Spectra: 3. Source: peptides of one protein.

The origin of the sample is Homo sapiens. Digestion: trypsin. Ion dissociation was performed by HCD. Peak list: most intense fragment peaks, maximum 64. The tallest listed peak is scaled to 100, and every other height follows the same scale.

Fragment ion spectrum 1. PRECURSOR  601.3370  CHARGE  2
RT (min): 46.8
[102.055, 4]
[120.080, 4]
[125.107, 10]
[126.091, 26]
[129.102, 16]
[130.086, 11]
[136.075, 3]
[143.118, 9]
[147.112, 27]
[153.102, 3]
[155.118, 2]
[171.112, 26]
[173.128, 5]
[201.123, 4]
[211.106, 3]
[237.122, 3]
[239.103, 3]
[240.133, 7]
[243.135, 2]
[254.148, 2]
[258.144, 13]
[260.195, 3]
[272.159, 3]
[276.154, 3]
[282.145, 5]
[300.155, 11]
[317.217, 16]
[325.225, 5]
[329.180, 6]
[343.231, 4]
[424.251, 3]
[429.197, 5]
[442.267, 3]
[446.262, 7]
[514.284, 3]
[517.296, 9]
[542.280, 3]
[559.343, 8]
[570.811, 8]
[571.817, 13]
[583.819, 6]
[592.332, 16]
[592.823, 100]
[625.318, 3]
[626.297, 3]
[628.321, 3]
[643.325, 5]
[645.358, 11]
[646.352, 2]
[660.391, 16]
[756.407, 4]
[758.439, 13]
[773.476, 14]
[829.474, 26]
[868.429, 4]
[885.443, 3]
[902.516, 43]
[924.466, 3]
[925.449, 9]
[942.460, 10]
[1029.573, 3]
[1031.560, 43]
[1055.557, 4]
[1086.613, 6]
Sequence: (+42.01)-KEELTLEGIK (0.99)
Ions assigned:
[102.055, 4] immonium E
[120.080, 4] none
[125.107, 10] none
[126.091, 26] none
[129.102, 16] y1-H2O
[130.086, 11] y1-NH3
[136.075, 3] none
[143.118, 9] a1
[147.112, 27] y1
[153.102, 3] none
[155.118, 2] none
[171.112, 26] b1
[173.128, 5] none
[201.123, 4] none
[211.106, 3] none
[237.122, 3] none
[239.103, 3] none
[240.133, 7] none
[243.135, 2] internal-EL
[254.148, 2] none
[258.144, 13] none
[260.195, 3] y2
[272.159, 3] a2
[276.154, 3] none
[282.145, 5] b2-H2O
[300.155, 11] b2
[317.217, 16] y3
[325.225, 5] none
[329.180, 6] none
[343.231, 4] none
[424.251, 3] none
[429.197, 5] b3
[442.267, 3] none
[446.262, 7] y4
[514.284, 3] a4
[517.296, 9] none
[542.280, 3] b4
[559.343, 8] y5
[570.811, 8] none
[571.817, 13] none
[583.819, 6] none
[592.332, 16] precursor-H2O 2+
[592.823, 100] precursor-NH3 2+
[625.318, 3] b5-H2O
[626.297, 3] b5-NH3
[628.321, 3] none
[643.325, 5] b5
[645.358, 11] none
[646.352, 2] none
[660.391, 16] y6
[756.407, 4] b6
[758.439, 13] none
[773.476, 14] y7
[829.474, 26] none
[868.429, 4] b7-NH3
[885.443, 3] none
[902.516, 43] y8
[924.466, 3] b8-H2O
[925.449, 9] b8-NH3
[942.460, 10] none
[1029.573, 3] none
[1031.560, 43] y9
[1055.557, 4] b9
[1086.613, 6] none

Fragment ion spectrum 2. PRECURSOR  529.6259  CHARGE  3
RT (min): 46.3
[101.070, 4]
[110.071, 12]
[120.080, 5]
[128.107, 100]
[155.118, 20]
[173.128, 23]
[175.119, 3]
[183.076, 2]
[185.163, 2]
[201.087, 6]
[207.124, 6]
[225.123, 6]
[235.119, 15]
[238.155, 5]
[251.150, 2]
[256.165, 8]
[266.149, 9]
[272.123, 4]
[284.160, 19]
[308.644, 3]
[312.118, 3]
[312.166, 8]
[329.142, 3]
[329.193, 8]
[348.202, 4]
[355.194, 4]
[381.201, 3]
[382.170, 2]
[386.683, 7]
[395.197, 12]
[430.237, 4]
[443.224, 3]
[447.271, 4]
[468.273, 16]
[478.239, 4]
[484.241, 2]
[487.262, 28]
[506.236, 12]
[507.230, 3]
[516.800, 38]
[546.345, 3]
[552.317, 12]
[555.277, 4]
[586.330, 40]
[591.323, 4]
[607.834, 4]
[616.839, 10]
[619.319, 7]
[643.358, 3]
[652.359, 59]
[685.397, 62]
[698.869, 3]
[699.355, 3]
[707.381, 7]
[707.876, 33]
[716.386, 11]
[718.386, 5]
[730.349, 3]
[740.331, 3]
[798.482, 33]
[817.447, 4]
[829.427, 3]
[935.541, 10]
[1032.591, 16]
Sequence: (+42.01)-LQAEAPHIVVGTPGR (0.99)
Ions assigned:
[101.070, 4] immonium Q
[110.071, 12] immonium H
[120.080, 5] none
[128.107, 100] a1
[155.118, 20] none
[173.128, 23] none
[175.119, 3] y1
[183.076, 2] internal-AE-H2O
[185.163, 2] none
[201.087, 6] internal-AE
[207.124, 6] internal-PH-CO
[225.123, 6] none
[235.119, 15] internal-PH
[238.155, 5] none
[251.150, 2] internal-HI
[256.165, 8] a2
[266.149, 9] b2-H2O
[272.123, 4] internal-AEA
[284.160, 19] b2
[308.644, 3] none
[312.118, 3] none
[312.166, 8] y3-NH3
[329.142, 3] internal-QAE
[329.193, 8] y3
[348.202, 4] internal-PHI
[355.194, 4] b3
[381.201, 3] none
[382.170, 2] none
[386.683, 7] b7-NH3 2+
[395.197, 12] b7 2+
[430.237, 4] y4
[443.224, 3] b8-NH3 2+
[447.271, 4] internal-PHIV
[468.273, 16] y9 2+
[478.239, 4] none
[484.241, 2] b4
[487.262, 28] y5
[506.236, 12] none
[507.230, 3] none
[516.800, 38] y10 2+
[546.345, 3] none
[552.317, 12] y11 2+
[555.277, 4] b5
[586.330, 40] y6
[591.323, 4] none
[607.834, 4] y12-H2O 2+
[616.839, 10] y12 2+
[619.319, 7] none
[643.358, 3] y13-H2O 2+
[652.359, 59] y13 2+
[685.397, 62] y7
[698.869, 3] none
[699.355, 3] none
[707.381, 7] y14-H2O 2+
[707.876, 33] y14-NH3 2+
[716.386, 11] y14 2+
[718.386, 5] none
[730.349, 3] none
[740.331, 3] none
[798.482, 33] y8
[817.447, 4] none
[829.427, 3] none
[935.541, 10] y9
[1032.591, 16] y10

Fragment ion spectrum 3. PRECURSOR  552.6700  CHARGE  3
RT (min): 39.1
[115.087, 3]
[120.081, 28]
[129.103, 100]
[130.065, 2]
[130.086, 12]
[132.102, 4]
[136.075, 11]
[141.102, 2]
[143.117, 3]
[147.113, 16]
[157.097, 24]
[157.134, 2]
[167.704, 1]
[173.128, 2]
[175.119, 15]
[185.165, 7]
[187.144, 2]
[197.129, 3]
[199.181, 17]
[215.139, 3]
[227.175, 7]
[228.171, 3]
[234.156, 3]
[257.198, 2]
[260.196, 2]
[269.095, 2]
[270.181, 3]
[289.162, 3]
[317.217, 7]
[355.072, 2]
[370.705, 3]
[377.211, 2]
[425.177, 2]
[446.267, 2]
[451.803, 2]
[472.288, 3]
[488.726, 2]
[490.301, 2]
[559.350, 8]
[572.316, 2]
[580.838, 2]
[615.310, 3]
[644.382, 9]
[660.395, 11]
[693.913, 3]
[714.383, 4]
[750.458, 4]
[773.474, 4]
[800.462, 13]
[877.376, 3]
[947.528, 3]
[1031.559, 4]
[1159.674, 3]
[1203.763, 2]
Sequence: (+43.01)-ILVKKEELTLEGIK (0.99)
Ions assigned:
[115.087, 3] none
[120.081, 28] none
[129.103, 100] a1
[130.065, 2] none
[130.086, 12] y1-NH3
[132.102, 4] none
[136.075, 11] none
[141.102, 2] none
[143.117, 3] none
[147.113, 16] y1
[157.097, 24] b1
[157.134, 2] none
[167.704, 1] none
[173.128, 2] none
[175.119, 15] none
[185.165, 7] none
[187.144, 2] internal-LT-CO
[197.129, 3] internal-LT-H2O
[199.181, 17] none
[215.139, 3] internal-LT
[227.175, 7] none
[228.171, 3] internal-VK
[234.156, 3] none
[257.198, 2] internal-KK
[260.196, 2] y2
[269.095, 2] none
[270.181, 3] b2
[289.162, 3] none
[317.217, 7] y3
[355.072, 2] none
[370.705, 3] none
[377.211, 2] none
[425.177, 2] none
[446.267, 2] y4
[451.803, 2] none
[472.288, 3] none
[488.726, 2] none
[490.301, 2] b8-NH3 2+
[559.350, 8] y5
[572.316, 2] none
[580.838, 2] none
[615.310, 3] none
[644.382, 9] y11 2+
[660.395, 11] y6
[693.913, 3] y12 2+
[714.383, 4] none
[750.458, 4] y13 2+
[773.474, 4] y7
[800.462, 13] none
[877.376, 3] none
[947.528, 3] none
[1031.559, 4] y9
[1159.674, 3] y10
[1203.763, 2] none

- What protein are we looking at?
  Eukaryotic initiation factor 4A-II (EIF4A2, Q14240).

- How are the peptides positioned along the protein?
  LQAEAPHIVVGTPGR (148-162), ILVKKEELTLEGIK (235-248), KEELTLEGIK (239-248).

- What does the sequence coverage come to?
  Of 407 residues, they cover 29 (7%).